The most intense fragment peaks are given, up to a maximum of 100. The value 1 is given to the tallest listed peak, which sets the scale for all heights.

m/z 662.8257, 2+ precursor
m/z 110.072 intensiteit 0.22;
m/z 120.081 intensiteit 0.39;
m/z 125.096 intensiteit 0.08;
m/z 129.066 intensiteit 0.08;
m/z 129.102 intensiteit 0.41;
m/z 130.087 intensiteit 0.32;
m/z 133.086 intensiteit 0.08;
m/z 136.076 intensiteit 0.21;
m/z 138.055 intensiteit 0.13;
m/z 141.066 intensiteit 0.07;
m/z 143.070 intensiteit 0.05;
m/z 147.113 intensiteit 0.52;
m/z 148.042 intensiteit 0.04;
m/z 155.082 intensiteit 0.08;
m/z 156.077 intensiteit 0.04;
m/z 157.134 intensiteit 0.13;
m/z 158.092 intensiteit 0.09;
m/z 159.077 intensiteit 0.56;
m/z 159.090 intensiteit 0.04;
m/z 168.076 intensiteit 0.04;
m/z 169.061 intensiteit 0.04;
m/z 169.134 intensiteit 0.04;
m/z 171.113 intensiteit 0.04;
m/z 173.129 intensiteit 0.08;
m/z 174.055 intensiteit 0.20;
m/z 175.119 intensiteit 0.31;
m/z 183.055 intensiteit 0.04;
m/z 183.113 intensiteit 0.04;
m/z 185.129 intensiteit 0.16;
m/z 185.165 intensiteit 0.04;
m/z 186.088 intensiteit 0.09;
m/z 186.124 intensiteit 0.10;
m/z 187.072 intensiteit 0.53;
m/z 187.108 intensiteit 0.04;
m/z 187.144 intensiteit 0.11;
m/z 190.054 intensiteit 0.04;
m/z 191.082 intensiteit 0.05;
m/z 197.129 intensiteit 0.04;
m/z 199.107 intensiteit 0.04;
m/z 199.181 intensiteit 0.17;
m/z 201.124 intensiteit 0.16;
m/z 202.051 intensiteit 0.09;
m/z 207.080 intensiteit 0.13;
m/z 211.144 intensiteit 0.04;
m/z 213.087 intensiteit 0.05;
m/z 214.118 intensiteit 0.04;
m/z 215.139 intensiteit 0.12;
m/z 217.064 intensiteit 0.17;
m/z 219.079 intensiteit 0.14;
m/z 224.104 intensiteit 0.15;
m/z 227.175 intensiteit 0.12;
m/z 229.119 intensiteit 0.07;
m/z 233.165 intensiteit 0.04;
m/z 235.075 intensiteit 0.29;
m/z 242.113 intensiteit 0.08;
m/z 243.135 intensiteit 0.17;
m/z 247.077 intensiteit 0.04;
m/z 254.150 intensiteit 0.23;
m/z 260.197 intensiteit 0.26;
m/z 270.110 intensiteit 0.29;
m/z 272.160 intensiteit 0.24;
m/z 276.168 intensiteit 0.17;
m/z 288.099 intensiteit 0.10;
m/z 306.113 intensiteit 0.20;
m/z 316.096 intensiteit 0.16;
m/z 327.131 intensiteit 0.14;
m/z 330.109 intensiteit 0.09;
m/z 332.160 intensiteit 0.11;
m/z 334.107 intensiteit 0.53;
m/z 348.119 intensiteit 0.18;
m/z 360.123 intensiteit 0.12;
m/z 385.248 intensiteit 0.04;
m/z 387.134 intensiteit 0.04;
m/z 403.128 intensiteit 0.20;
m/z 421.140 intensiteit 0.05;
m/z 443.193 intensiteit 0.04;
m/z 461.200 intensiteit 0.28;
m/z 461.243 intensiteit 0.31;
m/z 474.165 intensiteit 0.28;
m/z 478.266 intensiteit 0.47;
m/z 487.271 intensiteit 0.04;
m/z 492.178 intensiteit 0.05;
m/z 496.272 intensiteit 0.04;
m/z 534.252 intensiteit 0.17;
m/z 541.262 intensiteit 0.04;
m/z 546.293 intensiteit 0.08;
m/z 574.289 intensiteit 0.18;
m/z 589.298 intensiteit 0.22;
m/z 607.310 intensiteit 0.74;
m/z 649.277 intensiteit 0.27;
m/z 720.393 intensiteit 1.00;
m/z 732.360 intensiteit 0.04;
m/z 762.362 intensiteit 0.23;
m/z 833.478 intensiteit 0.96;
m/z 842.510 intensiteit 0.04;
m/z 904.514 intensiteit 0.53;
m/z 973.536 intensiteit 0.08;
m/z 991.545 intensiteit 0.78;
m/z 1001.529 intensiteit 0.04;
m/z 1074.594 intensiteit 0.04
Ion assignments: y1 (147.113), y2 (260.197), y3 (478.266), y4 (607.310), y5 (720.393), y6 (833.478), y7 (904.514), y8 (991.545), y8++ (496.272), b2 (187.072), b3 (334.107), b4 (421.140), b5 (492.178), y1-H2O (129.102), y1-NH3 (130.087), y3-NH3 (461.243), y4-H2O (589.298), y8-H2O (973.536), y8-H2O++ (487.271), b2-H2O (169.061), b3-CH4SO (270.110), b3-H2O (316.096), b4-H2O (403.128), b5-H2O (474.165), b6-CH4SO (541.262), a2 (159.077), a3 (306.113), internal AL-CO (157.134), internal AL (185.129), internal LL-CO (199.181), internal M(ox)S-CO (207.080), internal LE-CO (215.139), internal M(ox)S-H2O (217.064), internal AM(ox) (219.079), internal LL (227.175), internal M(ox)S (235.075), internal LE (243.135), internal SAL-H2O (254.150), internal SAL (272.160), internal EW(diox)-H2O (330.109), internal W(diox)L (332.160), internal EW(diox) (348.119), internal SALL (385.248), internal LEW(diox)-H2O (443.193), internal LEW(diox) (461.200), internal LLEW(diox) (574.289), imm(W) (159.090)
Interpretation: DAM(ox)SALLEW(diox)LK (90%)
PTMs: oxidation on M3 and dioxidation on W9; Calculated mass: 1323.6381 Da; Precursor mass error: -0.9 ppm; Bonds covered: 9 of 10; Neutral mass: 1323.637 Da; Stretches of unproven order: D1-A2

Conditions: Species listed for the study: Spodoptera frugiperda and Trichoplusia ni. The sample: strain: Sf21; material: cells; extract: tryptic peptides, high pH reversed-phase prefractionated; method: MaxQuant Andromeda peak list, HCD FTMS. Digest: trypsin. Charge deconvolution was applied to those fragments whose charge was readable.